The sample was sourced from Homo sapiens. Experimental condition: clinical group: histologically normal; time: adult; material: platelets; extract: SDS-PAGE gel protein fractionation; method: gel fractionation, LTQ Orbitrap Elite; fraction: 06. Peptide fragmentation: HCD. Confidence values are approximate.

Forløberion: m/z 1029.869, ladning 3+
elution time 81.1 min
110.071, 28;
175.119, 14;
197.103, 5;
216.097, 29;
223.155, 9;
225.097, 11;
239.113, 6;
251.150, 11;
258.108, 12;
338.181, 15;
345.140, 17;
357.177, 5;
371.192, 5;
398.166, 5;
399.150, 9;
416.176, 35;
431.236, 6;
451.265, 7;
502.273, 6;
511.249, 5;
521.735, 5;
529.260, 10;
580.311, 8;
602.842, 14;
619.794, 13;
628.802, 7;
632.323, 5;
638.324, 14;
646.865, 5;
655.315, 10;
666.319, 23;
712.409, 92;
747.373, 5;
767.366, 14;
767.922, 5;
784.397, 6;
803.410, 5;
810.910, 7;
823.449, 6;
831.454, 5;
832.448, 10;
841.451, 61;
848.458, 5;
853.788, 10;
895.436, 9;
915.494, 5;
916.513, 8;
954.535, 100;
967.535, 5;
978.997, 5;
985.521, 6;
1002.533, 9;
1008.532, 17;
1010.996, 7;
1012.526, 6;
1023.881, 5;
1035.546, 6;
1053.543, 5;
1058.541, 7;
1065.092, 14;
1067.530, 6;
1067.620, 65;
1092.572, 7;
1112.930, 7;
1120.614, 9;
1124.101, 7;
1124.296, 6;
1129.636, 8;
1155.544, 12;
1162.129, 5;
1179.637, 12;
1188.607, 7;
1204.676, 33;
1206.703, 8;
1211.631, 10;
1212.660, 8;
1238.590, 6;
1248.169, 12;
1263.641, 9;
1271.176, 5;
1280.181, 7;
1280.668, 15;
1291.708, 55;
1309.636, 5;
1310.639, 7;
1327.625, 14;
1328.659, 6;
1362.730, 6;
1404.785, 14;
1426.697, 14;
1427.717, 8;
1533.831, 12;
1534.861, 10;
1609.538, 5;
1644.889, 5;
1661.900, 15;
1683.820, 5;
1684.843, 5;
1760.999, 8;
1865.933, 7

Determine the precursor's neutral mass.
Multiplying (m/z − 1.00728) by 3 gives a neutral mass of 3086.585 Da.

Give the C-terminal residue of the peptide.
The residue is arginine (R).

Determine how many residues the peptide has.
Length: 28 residues.

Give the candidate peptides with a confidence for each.
SQEALHTQM[Oxidation]LTAVQEISHLIEPLANAAR
Confidence in the match: very high

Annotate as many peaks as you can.
immonium H 110.071, y1 175.119, int(SH-CO) 197.103, b2 216.097, int(LH-CO) 223.155, int(SH) 225.097, int(HT) 239.113, int(LH) 251.150, int(QE) 258.108, int(ISH) 338.181, b3 345.140, int(VQE) 357.177, int(QEI) 371.192, b4-H2O 398.166, b4-NH3 399.150, b4 416.176, y4 431.236, int(ISHL) 451.265, y5 502.273, b5-H2O 511.249, b9²⁺ 521.735, b5 529.260, y11²⁺ 602.842, b11-H2O²⁺ 619.794, b11²⁺ 628.802, a6 638.324, b12-H2O²⁺ 655.315, b6 666.319, y7 712.409, b7 767.366, y8-H2O 823.449, y15²⁺ 831.454, y8 841.451, y9 954.535, prec-CH4SO³⁺ 1008.532, b18²⁺ 1010.996, b19²⁺ 1067.530, y10 1067.620, b10 1155.544, y22-CH4SO²⁺ 1179.637, y11 1204.676, y22²⁺ 1211.631, b11-H2O 1238.590, y12 1291.708, b12 1327.625, y13 1404.785, b13 1426.697, y14 1533.831, y15 1661.900

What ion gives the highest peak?
mz=954.535; ion=y9; description=the last 9 residues (IEPLANAAR), charge 1+

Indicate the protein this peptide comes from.
Talin-1 (TLN1, Q9Y490), residues 1694 to 1721.

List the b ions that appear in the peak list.
b2, b3, b4, b5, b6, b7, b9, b10, b11, b12, b13, b18 and b19.

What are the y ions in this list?
y1, y4, y5, y7, y8, y9, y10, y11, y12, y13, y14, y15 and y22.